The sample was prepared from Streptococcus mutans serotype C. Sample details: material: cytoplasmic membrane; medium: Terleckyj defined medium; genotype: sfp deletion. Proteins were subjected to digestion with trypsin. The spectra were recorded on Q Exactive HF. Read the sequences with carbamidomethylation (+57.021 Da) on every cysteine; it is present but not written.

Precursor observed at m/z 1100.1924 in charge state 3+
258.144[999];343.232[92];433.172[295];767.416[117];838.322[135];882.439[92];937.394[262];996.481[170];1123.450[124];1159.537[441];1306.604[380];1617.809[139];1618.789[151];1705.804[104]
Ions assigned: y7 at 767.416, y8 at 882.439, y9 at 996.481, y10 at 1159.537, y11 at 1306.604, y14 at 1617.809, b3 at 258.144, internal PYGD at 433.172
Candidate: SGLLPYGDFEEVGETSPTLFYNDANQHVAK (confidence 60%)